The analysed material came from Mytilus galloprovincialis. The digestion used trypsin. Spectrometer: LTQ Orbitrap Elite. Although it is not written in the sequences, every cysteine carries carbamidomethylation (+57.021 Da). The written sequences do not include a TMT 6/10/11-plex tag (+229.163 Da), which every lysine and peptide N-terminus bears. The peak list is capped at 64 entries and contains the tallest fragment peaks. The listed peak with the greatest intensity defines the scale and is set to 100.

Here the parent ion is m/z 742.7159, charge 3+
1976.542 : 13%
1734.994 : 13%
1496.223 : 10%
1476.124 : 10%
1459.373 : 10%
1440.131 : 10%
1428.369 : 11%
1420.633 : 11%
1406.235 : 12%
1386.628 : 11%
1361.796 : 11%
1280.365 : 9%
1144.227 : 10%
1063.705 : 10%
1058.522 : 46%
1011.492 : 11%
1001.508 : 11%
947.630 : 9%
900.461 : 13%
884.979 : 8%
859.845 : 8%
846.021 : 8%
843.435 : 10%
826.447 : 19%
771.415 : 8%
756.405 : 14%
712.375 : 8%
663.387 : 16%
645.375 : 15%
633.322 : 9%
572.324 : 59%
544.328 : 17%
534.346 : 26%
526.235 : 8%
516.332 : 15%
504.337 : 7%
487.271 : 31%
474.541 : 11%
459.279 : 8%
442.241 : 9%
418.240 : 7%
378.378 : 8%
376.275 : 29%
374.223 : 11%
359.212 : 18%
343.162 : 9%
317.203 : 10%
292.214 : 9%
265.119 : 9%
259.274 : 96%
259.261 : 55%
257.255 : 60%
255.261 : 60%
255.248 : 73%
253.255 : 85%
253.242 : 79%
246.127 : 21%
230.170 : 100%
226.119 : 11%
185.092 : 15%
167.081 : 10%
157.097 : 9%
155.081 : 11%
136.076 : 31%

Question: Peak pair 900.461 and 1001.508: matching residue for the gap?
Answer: Peak-to-peak difference 101.047; matches threonine (T), residue mass 101.048.

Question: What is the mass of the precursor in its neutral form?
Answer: Mass (neutral) 2225.126 Da, computed as (m/z − 1.00728) × 3.

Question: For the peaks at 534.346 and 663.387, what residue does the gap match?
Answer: Between the peaks lies a gap of 129.041, matching glutamate (E), for which the residue mass is 129.043.

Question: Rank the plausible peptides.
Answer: SGPTPSSGTGPSSAYEGTK
Estimated probability: 99%

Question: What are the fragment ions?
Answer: 376.28 (y1), 534.35 (y3), 663.39 (y4), 826.45 (y5), 317.20 (b1), 374.22 (b2), 572.32 (b4), 756.41 (b6), 843.44 (b7), 900.46 (b8), 1001.51 (b9), 1058.52 (b10), 516.33 (y3-H2O), 645.38 (y4-H2O), 544.33 (a4), 343.16 (int TGPS), 136.08 (Y immonium), 230.17 (whole tag)